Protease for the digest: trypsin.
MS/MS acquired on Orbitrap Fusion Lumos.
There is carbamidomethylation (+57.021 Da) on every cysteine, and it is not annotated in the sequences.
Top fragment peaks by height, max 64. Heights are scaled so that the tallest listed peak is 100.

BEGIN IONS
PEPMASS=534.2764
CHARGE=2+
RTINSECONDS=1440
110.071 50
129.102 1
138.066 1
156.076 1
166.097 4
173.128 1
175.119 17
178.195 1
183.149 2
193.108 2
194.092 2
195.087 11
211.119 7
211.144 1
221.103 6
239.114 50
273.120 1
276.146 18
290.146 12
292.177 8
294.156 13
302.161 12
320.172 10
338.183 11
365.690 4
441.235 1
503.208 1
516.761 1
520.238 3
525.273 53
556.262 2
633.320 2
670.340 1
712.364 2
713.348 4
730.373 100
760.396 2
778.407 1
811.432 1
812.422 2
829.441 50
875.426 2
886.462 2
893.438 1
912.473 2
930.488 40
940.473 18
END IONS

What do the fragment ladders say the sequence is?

The precursor appears at m/z 534.2764 with charge 2+; its neutral mass is 1066.538 Da.

y series read C-terminus first; origin at water plus a proton (19.018):
y1 175.119: +156.101 = R
y2 290.146: +115.027 = D
y4 520.238: +230.092 = a gap consistent with E + T, or M + V
y5 633.320: +113.082 = L/I
y6 730.373: +97.053 = P
y7 829.441: +99.068 = V
y8 930.488: +101.047 = T
Subtracting the last y ion from MH+: 137.06 = H

The b series is read from the N-terminus and starts from a proton (1.007):
b2 239.114: +238.107 = a gap consistent with H + T
b3 338.183: +99.069 = V
b 778.407: +440.224 = a stretch of undetermined residues
b 893.438: +115.031 = D
Delta (MH+ - H2O - last b): 156.10 = R

Partial sequence: HTVPL[gap 230.092]DR. L = Leu or Ile.

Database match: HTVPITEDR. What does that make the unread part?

230.092 = TE (calculated 230.090)
Calculated mass 1066.541 Da; observed 1066.538 Da.

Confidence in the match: 0.99
Annotation: 730.373 = y6; 525.273 = p-H2O++; 239.114 = b2; 829.441 = y7; 110.071 = Imm-H; 930.488 = y8; 175.119 = y1; 290.146 = y2; 338.183 = b3; 320.172 = b3-H2O; 211.119 = a2; 221.103 = b2-H2O; 365.690 = y6++; 713.348 = y6-NH3; 520.238 = y4; 633.320 = y5; 912.473 = y8-H2O; 875.426 = b8-H2O; 712.364 = y6-H2O; 812.422 = y7-NH3; 760.396 = b7-H2O; 183.149 = internal PI-CO; 556.262 = internal PITED; 811.432 = y7-H2O; 273.120 = y2-NH3; 893.438 = b8; 503.208 = y4-NH3; 211.144 = internal PI; 778.407 = b7; 441.235 = internal PITE